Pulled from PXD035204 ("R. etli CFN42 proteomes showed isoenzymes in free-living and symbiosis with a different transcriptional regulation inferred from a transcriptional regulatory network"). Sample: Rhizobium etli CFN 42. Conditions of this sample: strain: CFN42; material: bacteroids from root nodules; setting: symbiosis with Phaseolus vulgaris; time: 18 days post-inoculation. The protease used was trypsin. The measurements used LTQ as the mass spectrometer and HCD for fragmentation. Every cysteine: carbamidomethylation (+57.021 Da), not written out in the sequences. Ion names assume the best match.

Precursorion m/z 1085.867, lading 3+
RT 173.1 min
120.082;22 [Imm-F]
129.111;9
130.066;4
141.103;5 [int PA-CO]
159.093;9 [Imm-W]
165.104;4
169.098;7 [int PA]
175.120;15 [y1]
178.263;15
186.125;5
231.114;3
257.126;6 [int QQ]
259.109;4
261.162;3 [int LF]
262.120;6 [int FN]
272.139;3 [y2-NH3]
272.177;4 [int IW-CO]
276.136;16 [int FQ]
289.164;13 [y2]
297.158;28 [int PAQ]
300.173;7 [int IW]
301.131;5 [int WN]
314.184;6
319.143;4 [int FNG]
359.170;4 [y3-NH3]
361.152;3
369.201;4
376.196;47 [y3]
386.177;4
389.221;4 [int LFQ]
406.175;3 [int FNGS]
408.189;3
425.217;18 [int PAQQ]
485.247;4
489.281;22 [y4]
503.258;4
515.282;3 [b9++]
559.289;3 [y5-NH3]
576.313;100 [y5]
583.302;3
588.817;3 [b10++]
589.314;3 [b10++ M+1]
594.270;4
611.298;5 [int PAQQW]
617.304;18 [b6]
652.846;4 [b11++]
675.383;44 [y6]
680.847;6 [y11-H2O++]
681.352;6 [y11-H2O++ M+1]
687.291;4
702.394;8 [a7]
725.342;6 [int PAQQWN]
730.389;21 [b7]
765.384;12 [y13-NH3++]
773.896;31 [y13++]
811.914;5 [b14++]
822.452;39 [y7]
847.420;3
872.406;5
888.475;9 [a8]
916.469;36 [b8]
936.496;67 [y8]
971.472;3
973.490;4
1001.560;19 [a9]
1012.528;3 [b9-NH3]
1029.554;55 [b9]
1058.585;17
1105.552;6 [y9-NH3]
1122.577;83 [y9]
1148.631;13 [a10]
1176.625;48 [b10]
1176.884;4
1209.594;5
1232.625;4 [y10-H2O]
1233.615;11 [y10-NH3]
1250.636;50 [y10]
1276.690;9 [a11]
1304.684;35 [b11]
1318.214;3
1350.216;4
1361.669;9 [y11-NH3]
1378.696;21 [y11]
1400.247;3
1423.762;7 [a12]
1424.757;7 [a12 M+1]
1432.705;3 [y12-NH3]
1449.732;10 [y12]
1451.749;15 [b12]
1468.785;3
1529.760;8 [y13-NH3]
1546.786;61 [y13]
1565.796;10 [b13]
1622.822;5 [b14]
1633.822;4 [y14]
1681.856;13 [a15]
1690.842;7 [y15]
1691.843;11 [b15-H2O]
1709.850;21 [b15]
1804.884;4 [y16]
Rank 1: TSTGNRIWLFQFNGSPAQQWNFVSLSNR
Conf.: high, 90%
Formula: C147H215N43O42
Calculated monoisotopic mass: 3254.6010 Da
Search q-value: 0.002
Cleavage: one end was not made by the enzyme
Residues the ladder does not order: T1-R6